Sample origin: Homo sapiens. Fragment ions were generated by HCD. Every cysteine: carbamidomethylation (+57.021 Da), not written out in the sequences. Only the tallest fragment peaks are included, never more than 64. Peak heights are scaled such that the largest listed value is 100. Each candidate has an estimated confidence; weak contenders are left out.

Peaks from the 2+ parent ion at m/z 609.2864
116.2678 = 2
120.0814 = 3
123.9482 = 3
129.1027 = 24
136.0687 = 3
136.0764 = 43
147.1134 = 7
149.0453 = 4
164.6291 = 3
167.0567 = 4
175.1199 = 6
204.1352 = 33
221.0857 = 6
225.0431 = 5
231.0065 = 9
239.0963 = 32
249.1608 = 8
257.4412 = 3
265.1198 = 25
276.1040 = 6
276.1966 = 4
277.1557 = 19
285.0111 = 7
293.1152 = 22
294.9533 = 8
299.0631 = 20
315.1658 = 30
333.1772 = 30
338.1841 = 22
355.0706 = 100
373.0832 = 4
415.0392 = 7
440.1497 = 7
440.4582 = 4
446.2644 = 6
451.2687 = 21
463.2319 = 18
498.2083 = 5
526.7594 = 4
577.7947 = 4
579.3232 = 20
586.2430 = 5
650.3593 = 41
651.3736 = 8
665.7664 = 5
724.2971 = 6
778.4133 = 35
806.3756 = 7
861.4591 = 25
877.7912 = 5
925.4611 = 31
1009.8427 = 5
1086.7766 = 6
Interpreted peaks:
136.0764  imm. Y
175.1199  y1
265.1198  a2
293.1152  b2
338.1841  y2
440.1497  b3
451.2687  y3
463.2319  y7++
579.3232  y4
650.3593  y5
778.4133  y6
861.4591  y7-CH4SO
925.4611  y7
Suggested sequence: YEM[Oxidation]QAQIYR - 99%
Modified residues: oxidation on M3; Elemental formula: C53H80N14O17S; Calculated mass: 1216.5547 Da; Error: +2.9 ppm; Matched intensity: 41%; Organism: Homo sapiens; Residues the ladder does not order: Y1-E2